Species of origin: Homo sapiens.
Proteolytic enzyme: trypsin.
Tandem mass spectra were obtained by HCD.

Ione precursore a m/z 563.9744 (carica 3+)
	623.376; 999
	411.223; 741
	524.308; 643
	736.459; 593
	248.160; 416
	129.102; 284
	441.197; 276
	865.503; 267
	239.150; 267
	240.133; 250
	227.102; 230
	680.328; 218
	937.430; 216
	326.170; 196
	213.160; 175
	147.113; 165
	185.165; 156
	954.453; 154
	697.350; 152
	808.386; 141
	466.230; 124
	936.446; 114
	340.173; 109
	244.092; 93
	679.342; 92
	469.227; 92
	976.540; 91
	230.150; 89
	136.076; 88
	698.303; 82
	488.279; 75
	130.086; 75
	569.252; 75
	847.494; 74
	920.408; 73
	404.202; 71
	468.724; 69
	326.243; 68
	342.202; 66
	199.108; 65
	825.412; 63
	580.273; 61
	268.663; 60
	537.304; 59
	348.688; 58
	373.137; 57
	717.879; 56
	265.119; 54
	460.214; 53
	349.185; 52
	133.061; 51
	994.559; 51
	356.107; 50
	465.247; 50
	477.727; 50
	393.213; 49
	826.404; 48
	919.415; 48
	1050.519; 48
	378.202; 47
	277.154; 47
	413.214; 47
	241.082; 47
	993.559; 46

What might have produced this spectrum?
QKPEVDQQ[Deamidated]IVIYTK, probability 0.98

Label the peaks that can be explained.
623.38,y5
411.22,y3
524.31,y4
736.46,y6
248.16,y2
129.10,y1-H2O
441.20,PEVD internal
865.50,y7
239.15,b2-H2O
240.13,b2-NH3
227.10,PE internal
680.33,b6-NH3
937.43,b8-NH3
326.17,PEV internal
213.16,IV internal
147.11,y1
185.17,IV-CO internal
954.45,b8
697.35,b6
808.39,b7-NH3
466.23,b4-NH3
936.45,b8-H2O
340.17,b6-H2O^2
244.09,DQ internal
679.34,b6-H2O
976.54,y8-NH3
230.15,y2-H2O
136.08,imm Y
698.30,PEVDQQ[Deamidated] internal
488.28,y8-H2O^2
130.09,y1-NH3
569.25,PEVDQ internal
847.49,y7-H2O
404.20,b7-H2O^2
468.72,b8-H2O^2
326.24,IVI internal
342.20,Q[Deamidated]IV internal
199.11,PE-CO internal
825.41,b7
373.14,DQQ[Deamidated] internal
265.12,YT internal
994.56,y8 iso1
465.25,b4-H2O
477.73,b8^2
393.21,y3-H2O
1050.52,b9-NH3
378.20,IYT internal
277.15,IY internal
993.56,y8

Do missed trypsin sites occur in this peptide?
Zero missed sites.

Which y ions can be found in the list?
y1, y2, y3, y4, y5, y6, y7 and y8.